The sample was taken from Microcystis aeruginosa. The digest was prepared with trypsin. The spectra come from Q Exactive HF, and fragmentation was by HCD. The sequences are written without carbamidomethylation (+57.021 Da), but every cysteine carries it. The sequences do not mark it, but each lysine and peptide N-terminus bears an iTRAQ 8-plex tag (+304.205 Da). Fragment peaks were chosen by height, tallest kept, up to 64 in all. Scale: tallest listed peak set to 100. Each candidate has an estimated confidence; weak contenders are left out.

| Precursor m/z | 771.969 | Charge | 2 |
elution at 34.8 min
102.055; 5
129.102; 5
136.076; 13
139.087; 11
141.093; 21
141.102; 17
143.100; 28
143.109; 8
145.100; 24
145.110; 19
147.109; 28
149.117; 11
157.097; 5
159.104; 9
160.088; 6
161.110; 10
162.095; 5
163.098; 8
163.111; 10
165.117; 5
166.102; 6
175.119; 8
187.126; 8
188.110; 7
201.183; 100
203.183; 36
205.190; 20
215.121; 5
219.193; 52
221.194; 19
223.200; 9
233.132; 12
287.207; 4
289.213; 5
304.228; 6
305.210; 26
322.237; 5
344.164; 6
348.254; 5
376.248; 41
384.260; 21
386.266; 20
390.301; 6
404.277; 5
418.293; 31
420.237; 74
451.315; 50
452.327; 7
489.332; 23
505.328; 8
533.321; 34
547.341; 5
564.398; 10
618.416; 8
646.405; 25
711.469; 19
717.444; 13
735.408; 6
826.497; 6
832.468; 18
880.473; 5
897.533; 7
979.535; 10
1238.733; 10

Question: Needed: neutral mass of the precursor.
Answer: Take the m/z, subtract 1.00728, multiply what remains by 2, and you get 1541.923 Da.

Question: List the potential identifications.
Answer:
1. DLIAN(+0.98)FLK (confidence 99%)

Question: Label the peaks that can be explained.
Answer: 420.237 is b1+; 451.315 is y1+; 533.321 is b2+; 305.210 is tag ion; 646.405 is b3+; 711.469 is y3+; 832.468 is b5+; 717.444 is b4+; 564.398 is y2+; 979.535 is b6+; 505.328 is a2+; 618.416 is a3+; 897.533 is y5+; 826.497 is y4+

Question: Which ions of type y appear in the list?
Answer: y1, y2, y3, y4 and y5.

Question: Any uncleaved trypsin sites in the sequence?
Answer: None present.

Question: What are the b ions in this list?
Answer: b1, b2, b3, b4, b5 and b6.